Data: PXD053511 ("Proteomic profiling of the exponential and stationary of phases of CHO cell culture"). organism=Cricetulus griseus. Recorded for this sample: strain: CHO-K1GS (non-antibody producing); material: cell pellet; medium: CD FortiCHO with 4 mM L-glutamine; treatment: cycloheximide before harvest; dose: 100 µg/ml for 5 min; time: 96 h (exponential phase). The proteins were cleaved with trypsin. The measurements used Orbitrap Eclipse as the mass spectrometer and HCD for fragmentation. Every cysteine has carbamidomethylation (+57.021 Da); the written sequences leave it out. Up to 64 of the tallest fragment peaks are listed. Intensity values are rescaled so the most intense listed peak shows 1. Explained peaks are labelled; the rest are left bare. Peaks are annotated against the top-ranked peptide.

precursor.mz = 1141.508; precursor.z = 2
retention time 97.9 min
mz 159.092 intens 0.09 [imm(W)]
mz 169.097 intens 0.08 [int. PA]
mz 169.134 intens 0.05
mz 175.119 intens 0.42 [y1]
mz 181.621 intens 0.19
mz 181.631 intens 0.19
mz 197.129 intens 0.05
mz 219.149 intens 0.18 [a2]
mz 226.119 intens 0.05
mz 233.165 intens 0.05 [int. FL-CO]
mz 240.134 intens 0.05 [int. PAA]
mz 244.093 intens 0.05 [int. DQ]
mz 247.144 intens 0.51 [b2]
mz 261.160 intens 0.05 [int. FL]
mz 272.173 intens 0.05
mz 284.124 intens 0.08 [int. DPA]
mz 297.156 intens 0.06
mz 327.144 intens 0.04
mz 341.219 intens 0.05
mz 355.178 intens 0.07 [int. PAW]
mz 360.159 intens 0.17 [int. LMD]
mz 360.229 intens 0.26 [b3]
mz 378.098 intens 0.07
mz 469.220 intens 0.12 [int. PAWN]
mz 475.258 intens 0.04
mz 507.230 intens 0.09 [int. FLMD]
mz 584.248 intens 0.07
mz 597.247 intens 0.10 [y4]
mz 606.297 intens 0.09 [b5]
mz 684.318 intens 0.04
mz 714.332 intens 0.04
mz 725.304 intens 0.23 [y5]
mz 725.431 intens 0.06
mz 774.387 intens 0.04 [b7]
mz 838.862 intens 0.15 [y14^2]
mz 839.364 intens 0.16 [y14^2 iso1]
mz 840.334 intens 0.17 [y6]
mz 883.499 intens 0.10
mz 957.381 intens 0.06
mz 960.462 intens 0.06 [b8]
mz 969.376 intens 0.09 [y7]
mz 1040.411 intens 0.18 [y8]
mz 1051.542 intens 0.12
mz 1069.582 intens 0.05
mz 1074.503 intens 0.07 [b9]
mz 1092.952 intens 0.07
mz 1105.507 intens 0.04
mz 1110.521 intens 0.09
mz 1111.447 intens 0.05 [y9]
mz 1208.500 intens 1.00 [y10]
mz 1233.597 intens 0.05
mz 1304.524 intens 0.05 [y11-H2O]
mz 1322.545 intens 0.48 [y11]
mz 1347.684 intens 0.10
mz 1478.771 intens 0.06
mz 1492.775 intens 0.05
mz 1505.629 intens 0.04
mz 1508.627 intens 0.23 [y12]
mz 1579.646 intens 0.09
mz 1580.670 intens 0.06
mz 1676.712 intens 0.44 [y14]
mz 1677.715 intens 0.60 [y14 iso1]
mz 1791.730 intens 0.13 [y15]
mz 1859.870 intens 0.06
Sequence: VFLMDPAWNPAAEDQCFDR (confident)
Monoisotopic mass: 2280.9932 Da
Bonds covered: 14 of 18
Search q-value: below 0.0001
From protein: Helicase-like transcription factor (Hltf, A0A8C2LVD8)
Taxon: Cricetulus griseus
Residues the ladder does not order: V1-F2, P6-A7, C16-D18